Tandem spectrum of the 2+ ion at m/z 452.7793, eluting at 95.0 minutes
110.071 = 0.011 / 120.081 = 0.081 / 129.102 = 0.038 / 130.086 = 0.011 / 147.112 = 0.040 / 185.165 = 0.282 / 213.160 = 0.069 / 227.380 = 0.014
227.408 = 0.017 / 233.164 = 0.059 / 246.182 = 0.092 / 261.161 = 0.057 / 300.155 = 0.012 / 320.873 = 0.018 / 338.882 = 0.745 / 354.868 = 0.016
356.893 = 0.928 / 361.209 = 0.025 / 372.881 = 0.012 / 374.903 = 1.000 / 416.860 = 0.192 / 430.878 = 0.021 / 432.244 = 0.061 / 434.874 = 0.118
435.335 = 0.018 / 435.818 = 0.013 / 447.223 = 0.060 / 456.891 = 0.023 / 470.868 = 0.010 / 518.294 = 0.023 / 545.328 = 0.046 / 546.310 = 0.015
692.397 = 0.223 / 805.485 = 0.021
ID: VIFLADVK
Probability correct: 0.99
PTMs: none; Monoisotopic mass: 903.5430 Da; Intensity explained: 24%; Cleavages seen: 7 of 7; Protein match: Large ribosomal subunit protein bL9 (rplI, Q04HX2); Protein positions: 3-10; Species: Streptococcus pneumoniae; Observed mass: 903.544 Da
Ion assignments:
110.071 = 0.011 n/a / 120.081 = 0.081 imm(F) / 129.102 = 0.038 y1-H2O / 130.086 = 0.011 y1-NH3 / 147.112 = 0.040 y1 / 185.165 = 0.282 a2 / 213.160 = 0.069 b2 / 227.380 = 0.014 n/a
227.408 = 0.017 n/a / 233.164 = 0.059 n/a / 246.182 = 0.092 y2 / 261.161 = 0.057 n/a / 300.155 = 0.012 internal LAD / 320.873 = 0.018 n/a / 338.882 = 0.745 n/a / 354.868 = 0.016 n/a
356.893 = 0.928 n/a / 361.209 = 0.025 y3 / 372.881 = 0.012 n/a / 374.903 = 1.000 n/a / 416.860 = 0.192 n/a / 430.878 = 0.021 n/a / 432.244 = 0.061 y4 / 434.874 = 0.118 n/a
435.335 = 0.018 n/a / 435.818 = 0.013 n/a / 447.223 = 0.060 internal FLAD / 456.891 = 0.023 n/a / 470.868 = 0.010 n/a / 518.294 = 0.023 n/a / 545.328 = 0.046 y5 / 546.310 = 0.015 n/a
692.397 = 0.223 y6 / 805.485 = 0.021 y7

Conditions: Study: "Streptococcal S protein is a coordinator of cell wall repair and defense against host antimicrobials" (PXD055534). Source species: Streptococcus pneumoniae D39. Recorded for this sample: strain: D39; material: cell lysate; medium: C+Y medium; time: exponential phase (OD600 0.2); extract: GFP-Trap pull-down. The sample was digested using trypsin. Acquisition instrument: Orbitrap Exploris 480.